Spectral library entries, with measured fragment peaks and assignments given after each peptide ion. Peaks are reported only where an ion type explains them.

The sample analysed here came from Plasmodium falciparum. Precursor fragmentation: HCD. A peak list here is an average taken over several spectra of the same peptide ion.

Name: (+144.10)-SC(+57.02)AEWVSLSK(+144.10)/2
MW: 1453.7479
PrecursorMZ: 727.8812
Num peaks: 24
145.108 13 tag ion
232.140 10 b1+
291.214 41 y1+
360.236 5 y2-H2O+
364.176 6 a2+
378.247 55 y2+
392.172 13 b2+
435.213 4 a3+
463.209 23 b3+
491.331 27 y3+
560.352 4 y4-H2O+
564.256 12 a4+
578.362 100 y4+
592.251 93 b4+
677.431 48 y5+
718.871 10 precursor-H2O++
719.372 10 precursor-NH3++
750.333 10 a5+
778.330 24 b5+
863.511 29 y6+
877.398 17 b6+
946.420 5 b7-H2O+
992.550 10 y7+
1063.588 4 y8+
Posterior probability: 0.99

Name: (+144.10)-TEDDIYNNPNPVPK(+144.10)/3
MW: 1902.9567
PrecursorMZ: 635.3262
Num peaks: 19
136.076 8 immonium Y
145.109 7 tag ion
212.103 3 int. NP
291.215 26 y1+
370.257 9 y2-H2O+
388.268 100 y2+
487.337 3 y3+
490.227 13 b3+
566.378 2 y4-H2O+
584.388 17 y4+
587.244 3 b4-H2O+
605.254 48 b4+
690.341 3 a5+
698.430 2 y5+
700.329 2 b5-H2O+
718.337 18 b5+
795.481 1 y6+
881.399 5 b6+
995.447 3 b7+
Posterior probability: 0.99

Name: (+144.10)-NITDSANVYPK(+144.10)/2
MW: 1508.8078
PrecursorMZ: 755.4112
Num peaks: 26
136.076 10 immonium Y
145.109 16 tag ion
231.158 4 a1+
259.154 26 b1+
291.217 31 y1+
344.243 5 a2+
370.258 2 y2-H2O+
372.239 11 b2+
388.270 100 y2+
455.277 5 b3-H2O+
473.287 5 b3+
533.325 3 y3-H2O+
551.335 18 y3+
570.305 3 b4-H2O+
588.314 19 b4+
657.336 5 b5-H2O+
675.347 7 b5+
728.374 5 b6-H2O+
746.384 11 b6+
764.449 2 y5+
832.437 3 a7+
860.428 25 b7+
959.498 13 b8+
1037.549 3 y8+
1122.563 3 b9+
1138.595 3 y9+
Posterior probability: 0.99